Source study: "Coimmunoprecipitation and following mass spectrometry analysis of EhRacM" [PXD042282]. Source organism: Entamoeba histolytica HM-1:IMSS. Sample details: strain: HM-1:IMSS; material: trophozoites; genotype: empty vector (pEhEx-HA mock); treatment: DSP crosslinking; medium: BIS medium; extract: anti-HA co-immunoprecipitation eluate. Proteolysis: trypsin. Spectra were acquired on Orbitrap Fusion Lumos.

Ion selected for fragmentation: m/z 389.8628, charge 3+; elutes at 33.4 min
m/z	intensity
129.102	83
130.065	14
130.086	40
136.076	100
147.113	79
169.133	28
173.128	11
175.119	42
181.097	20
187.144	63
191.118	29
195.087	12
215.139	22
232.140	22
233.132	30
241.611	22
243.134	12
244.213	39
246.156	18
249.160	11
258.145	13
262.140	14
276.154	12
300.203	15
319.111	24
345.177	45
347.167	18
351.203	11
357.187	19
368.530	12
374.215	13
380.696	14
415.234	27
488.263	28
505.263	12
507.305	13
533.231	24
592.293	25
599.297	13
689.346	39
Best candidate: M(ox)LFAPSDKDK [confident, 99%]
Mass error: +2.1 ppm | Matched intensity: 39% | Bonds covered: 6 of 9 | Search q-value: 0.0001 | Species: Entamoeba histolytica | Precursor neutral mass: 1166.567 Da | Stretches of unproven order: M1-F3, D7-K8
Identified fragments:
129.102	83	y1-H2O
130.065	14	unknown
130.086	40	y1-NH3
136.076	100	unknown
147.113	79	y1
169.133	28	unknown
173.128	11	unknown
175.119	42	unknown
181.097	20	unknown
187.144	63	unknown
191.118	29	unknown
195.087	12	unknown
215.139	22	unknown
232.140	22	unknown
233.132	30	a2
241.611	22	unknown
243.134	12	unknown
244.213	39	unknown
246.156	18	unknown
249.160	11	unknown
258.145	13	unknown
262.140	14	y2
276.154	12	unknown
300.203	15	unknown
319.111	24	unknown
345.177	45	y6(2+)
347.167	18	unknown
351.203	11	unknown
357.187	19	unknown
368.530	12	p-CH4SO(3+)
374.215	13	unknown
380.696	14	y7(2+)
415.234	27	b4-CH4SO
488.263	28	unknown
505.263	12	y4
507.305	13	unknown
533.231	24	unknown
592.293	25	y5
599.297	13	unknown
689.346	39	y6